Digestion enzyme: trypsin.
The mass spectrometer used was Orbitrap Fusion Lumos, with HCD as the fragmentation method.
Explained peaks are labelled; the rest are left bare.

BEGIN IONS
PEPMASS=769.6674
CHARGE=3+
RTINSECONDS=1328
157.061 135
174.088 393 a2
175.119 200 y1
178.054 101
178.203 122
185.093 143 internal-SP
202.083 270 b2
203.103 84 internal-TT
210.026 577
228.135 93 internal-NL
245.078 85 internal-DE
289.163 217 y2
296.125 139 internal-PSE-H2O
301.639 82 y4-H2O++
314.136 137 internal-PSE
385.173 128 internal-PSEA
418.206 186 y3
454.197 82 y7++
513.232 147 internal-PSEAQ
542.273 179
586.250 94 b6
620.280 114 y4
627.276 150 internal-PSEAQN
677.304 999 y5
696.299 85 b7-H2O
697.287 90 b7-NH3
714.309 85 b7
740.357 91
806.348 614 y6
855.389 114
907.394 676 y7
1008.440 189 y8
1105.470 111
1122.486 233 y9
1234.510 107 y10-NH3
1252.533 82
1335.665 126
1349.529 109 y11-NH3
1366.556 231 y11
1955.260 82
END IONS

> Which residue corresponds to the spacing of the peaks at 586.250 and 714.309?
gap=128.059; residue=glutamine (Q); residue mass=128.059

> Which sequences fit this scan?
NSPSEAQNLDENTTEGW(+15.99)ENR
Conf.: 0.90

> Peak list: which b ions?
b2, b6 and b7.

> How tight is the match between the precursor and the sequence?
Computed m/z 769.6634, giving +5.2 ppm error.

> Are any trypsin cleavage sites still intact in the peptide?
No missed cleavages.

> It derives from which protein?
Histone-lysine N-methyltransferase SETD5 (SETD5, Q9C0A6), residues 190 to 209.